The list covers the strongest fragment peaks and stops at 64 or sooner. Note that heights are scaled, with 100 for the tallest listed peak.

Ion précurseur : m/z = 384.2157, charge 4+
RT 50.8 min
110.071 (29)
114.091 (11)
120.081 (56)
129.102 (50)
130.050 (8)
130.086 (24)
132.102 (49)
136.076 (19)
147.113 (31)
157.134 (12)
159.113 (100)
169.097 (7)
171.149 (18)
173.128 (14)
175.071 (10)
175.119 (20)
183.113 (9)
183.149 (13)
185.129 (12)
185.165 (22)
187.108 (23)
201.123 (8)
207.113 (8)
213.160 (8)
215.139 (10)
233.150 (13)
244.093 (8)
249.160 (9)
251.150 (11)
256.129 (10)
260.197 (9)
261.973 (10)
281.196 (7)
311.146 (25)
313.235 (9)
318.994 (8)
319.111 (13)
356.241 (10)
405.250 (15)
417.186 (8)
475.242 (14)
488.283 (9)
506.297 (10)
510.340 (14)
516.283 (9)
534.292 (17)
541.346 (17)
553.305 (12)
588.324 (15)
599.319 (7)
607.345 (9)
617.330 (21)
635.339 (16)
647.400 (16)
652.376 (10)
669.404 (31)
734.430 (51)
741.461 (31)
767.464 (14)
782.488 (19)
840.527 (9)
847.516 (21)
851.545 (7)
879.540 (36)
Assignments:
y1 +K 147.113
y2 +I 260.197
y4 +HL 510.340
y5 +H 647.400
y6 +S 734.430
y7 +I 847.516
b2 +SV 187.108
y1-H2O 129.102
y1-NH3 130.086
b2-H2O 169.097
b3-H2O 256.129
a2 159.113
int(ISHH) 475.242
imm H 110.071
Likeliest peptide: SVSVNEAISHHLIK
Confidence in the match: 99%
Other possibilities: nothing close
Elemental formula: C67H112N20O21; Precursor error: +1.7 ppm; Explained intensity: 35%; Backbone bonds with an ion: 7 of 13; Measured neutral mass: 1532.834 Da; Specificity: one end was not made by the enzyme; Order not shown by the fragments: S1-V2, S3-A7, H11-L12

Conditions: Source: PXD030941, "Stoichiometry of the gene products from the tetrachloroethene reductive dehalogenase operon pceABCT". Proteins were digested with trypsin. MS instrument: Orbitrap Exploris 480.